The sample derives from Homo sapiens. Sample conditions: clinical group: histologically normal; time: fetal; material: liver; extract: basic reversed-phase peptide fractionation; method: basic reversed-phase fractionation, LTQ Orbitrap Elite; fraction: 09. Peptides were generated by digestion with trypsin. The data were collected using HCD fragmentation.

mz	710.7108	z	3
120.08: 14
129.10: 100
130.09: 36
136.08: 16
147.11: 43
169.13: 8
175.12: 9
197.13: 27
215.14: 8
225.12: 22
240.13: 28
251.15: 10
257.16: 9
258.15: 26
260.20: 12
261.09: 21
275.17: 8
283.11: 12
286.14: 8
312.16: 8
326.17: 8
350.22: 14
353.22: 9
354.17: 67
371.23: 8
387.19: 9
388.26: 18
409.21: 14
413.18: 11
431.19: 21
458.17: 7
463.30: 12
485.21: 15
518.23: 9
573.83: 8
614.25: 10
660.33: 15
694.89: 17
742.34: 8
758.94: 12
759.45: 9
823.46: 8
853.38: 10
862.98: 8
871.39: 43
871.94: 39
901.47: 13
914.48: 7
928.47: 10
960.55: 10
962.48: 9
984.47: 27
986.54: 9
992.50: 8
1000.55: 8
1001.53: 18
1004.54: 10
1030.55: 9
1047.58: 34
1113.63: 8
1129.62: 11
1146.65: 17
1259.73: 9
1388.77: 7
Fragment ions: 147.11 y1 +K | 275.17 y2 +Q | 388.26 y3 +L | 960.55 y8 | 1047.58 y9 +S | 1146.65 y10 +V | 573.83 y10++ | 1259.73 y11 +I | 1388.77 y12 +E | 694.89 y12++ | 758.94 y13++ +K | 823.46 y14++ +E | 225.12 b2 +[-17.0265]-QL | 354.17 b3 +E | 485.21 b4 +M | 614.25 b5 +E | 742.34 b6 +K | 871.39 b7 +E | 984.47 b8 +I | 871.94 b15++ | 928.47 b16++ +L | 992.50 b17++ +Q | 129.10 y1-H2O | 130.09 y1-NH3 | 257.16 y2-H2O | 258.15 y2-NH3 | 371.23 y3-NH3 | 1030.55 y9-NH3 | 1129.62 y10-NH3 | 1001.53 y17-NH3++ | 853.38 b7-H2O | 197.13 a2 | 326.17 a3 | 261.09 internal EM | 387.19 internal EKE | 518.23 internal EMEK
Candidates, best first: {"[-17.0265]-QLEMEKEIVSSTRLDLQK": "almost certain, 99%"}
Molecular formula: C91H156N24O32S
Theoretical neutral mass: 2129.1038 Da
Error: +3.2 ppm
Share of listed intensity explained: 70%